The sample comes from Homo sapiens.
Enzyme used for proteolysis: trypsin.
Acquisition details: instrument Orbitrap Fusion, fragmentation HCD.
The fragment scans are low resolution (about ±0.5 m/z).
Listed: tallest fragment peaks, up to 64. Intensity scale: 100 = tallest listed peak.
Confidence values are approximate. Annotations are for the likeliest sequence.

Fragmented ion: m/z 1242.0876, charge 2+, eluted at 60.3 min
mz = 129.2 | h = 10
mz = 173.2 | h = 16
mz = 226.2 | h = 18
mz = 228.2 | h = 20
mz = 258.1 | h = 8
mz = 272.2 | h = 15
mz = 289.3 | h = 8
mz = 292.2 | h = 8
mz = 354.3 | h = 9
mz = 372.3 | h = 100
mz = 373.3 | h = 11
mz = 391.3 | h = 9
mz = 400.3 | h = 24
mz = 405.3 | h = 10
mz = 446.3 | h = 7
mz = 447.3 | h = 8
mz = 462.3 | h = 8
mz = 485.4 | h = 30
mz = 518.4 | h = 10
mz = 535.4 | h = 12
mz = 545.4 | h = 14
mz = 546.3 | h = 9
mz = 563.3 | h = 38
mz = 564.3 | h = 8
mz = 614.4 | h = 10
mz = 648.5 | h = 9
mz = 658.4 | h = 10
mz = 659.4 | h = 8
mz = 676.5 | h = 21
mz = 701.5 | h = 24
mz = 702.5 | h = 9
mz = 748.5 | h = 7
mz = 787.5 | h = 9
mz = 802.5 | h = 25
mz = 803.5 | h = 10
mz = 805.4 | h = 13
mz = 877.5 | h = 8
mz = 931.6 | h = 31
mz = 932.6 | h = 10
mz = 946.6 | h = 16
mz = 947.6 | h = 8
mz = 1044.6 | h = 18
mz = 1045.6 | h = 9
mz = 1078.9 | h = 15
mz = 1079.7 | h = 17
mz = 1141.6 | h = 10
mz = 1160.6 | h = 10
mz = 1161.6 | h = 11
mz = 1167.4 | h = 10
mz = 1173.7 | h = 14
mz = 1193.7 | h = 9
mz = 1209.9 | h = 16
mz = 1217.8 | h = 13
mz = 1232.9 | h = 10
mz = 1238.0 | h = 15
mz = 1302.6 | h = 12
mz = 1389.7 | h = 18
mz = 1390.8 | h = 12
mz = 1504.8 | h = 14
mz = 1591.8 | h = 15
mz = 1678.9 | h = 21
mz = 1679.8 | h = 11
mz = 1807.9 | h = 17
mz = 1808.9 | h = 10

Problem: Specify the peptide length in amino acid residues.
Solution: Residues: 22.

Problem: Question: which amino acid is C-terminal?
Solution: Lysine, written K.

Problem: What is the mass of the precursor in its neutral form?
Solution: (m/z − 1.00728) × 2 = 2482.161 Da.

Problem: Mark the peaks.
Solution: 372.3 = y3 +PQK, 485.4 = y4 +L, 614.4 = y5 +E, 701.5 = y6 +S, 802.5 = y7 +T, 931.6 = y8 +E, 1044.6 = y9 +I, 1173.7 = y10 +E, 1302.6 = y11 +E, 1389.7 = y12 +S, 1504.8 = y13 +D, 1591.8 = y14 +S, 1678.9 = y15 +S, 1807.9 = y16 +E, 173.2 = b2 +TA, 272.2 = b3 +V, 400.3 = b4 +Q, 563.3 = b5 +Y, 676.5 = b6 +I, 805.4 = b7 +E, 129.2 = y1-H2O, 258.1 = y2-NH3, 354.3 = y3-H2O, 545.4 = b5-H2O, 658.4 = b6-H2O, 535.4 = a5, 648.5 = a6, 787.5 = b7-H2O or y14-H2O^2+, 373.3 = y3 iso1, 564.3 = b5 iso1, 702.5 = y6 iso1, 803.5 = y7 iso1, 932.6 = y8 iso1, 1045.6 = y9 iso1, 1390.8 = y12 iso1, 1679.8 = y15 iso1, 1808.9 = y16 iso1

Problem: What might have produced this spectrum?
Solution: TAVQYIESSDSEEIETSELPQK
P(correct): 99%

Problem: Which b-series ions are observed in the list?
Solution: b2, b3, b4, b5, b6 and b7.

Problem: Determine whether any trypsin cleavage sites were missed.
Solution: None present.

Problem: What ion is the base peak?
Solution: m/z 372.3 is labelled y3, which refers to the last 3 residues (PQK), charge 1+.

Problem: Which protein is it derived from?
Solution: Helicase-like transcription factor (HLTF, Q14527), residues 390 to 411.